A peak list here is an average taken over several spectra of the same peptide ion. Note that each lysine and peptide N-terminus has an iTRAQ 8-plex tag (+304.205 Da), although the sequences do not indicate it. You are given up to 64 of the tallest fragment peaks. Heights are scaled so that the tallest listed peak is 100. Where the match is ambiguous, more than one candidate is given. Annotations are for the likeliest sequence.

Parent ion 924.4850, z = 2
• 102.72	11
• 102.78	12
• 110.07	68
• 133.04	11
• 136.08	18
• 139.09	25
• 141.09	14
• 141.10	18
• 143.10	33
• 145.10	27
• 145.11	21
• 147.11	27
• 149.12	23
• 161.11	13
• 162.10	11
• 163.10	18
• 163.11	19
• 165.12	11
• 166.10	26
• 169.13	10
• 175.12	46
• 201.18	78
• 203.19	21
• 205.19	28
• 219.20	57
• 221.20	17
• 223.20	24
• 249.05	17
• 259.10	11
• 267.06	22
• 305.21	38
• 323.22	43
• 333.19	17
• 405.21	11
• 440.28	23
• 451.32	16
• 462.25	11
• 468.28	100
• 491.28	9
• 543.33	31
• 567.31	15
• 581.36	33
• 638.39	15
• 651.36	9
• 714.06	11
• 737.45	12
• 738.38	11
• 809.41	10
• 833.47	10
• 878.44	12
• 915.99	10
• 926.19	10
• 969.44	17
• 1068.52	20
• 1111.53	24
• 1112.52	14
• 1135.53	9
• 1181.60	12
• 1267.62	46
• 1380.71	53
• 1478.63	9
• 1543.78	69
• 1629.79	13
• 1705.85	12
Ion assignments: y(1) +R (175.12), y(4) +GVM (462.25), y(10) (1111.53), y(12) +GV (1267.62), y(13) +I (1380.71), b(1) +Y (468.28), b(2) +I (581.36), b(3) +G (638.39), b(4) +V (737.45), a(1) (440.28), Y immonium (136.08), tag ion (305.21), y(10) M+1 (1112.52)
Best candidate: YIGVSNETAFGVMR - 90%
Elemental formula: C75[13C]7H130N21[15N]O24S
Calculated mass: 1846.9554 Da
Intensity explained: 29%
Bonds covered: 6 of 13
From protein: Protein tas (tas, P0A9T4)
Protein positions: 175-188
Residues whose order the peaks leave open: S5-F10, G11-M13

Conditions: This one is from Escherichia coli. Fragmentation was done with HCD.